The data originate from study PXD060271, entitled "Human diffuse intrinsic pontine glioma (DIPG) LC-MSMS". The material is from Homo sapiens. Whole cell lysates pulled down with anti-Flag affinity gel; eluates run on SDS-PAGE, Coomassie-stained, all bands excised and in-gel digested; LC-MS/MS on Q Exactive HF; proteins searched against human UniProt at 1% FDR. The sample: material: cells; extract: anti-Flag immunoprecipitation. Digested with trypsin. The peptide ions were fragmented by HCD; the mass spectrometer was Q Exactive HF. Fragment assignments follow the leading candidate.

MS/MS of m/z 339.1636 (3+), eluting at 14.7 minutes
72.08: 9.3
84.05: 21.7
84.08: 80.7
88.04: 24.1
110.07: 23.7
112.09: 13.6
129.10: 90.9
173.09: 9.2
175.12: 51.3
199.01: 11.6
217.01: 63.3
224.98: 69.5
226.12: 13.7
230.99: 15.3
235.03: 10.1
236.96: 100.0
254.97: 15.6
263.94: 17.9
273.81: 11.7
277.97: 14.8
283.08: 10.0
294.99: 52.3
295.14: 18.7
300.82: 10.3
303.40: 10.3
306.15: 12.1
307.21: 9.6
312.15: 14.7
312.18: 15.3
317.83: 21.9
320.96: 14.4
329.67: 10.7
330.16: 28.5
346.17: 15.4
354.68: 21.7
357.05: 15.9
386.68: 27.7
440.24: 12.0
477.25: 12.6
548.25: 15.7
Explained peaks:
mz,ion
175.12,y1+ +R
312.18,y2+ +H
440.24,y3+ +Q
386.68,y6++ +ANM[+15.9949]
300.82,y7+++ +K
354.68,y6-CH4SO++
226.12,b2-H2O+
88.04,a1+
317.83,precursor-CH4SO+++
84.05,Imm-Q-NH3
84.08,Imm-K-NH3
110.07,Imm-H
112.09,Imm-R-NH3
Candidate peptides:
- DKANM[+15.9949]QHR	high, 98%
Explained intensity: 33%; Measured neutral mass: 1014.469 Da